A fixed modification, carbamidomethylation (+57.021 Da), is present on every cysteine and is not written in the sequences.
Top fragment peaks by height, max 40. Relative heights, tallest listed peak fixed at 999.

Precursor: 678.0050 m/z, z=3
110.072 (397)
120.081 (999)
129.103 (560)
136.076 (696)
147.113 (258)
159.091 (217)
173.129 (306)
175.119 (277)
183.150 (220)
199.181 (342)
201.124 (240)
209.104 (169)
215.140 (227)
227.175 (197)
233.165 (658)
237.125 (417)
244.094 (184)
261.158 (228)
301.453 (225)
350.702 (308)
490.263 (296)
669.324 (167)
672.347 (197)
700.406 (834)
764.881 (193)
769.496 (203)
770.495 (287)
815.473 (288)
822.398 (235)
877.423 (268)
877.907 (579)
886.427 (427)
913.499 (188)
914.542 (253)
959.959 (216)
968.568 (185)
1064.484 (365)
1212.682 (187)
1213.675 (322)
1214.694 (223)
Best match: LFQDLLTHTEESSENIR - 90%
Mods: none
Bonds covered: 6 of 16
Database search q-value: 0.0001
Observed mass: 2030.993 Da
Fragment matches:
| m/z | ion |
|---|---|
| 110.072 | immonium H |
| 120.081 | immonium F |
| 175.119 | y1 |
| 233.165 | a2 |
| 261.158 | b2 |
| 764.881 | y13++ |
| 822.398 | y14++ |
| 877.423 | y15-H2O++ |
| 877.907 | y15-NH3++ |
| 886.427 | y15++ |
| 959.959 | y16++ |
| 1064.484 | y9 |

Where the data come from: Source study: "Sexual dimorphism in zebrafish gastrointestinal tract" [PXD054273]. The sample under study is from Danio rerio. Protease for the digest: trypsin. Which instrument and fragmentation? Q Exactive HF and HCD.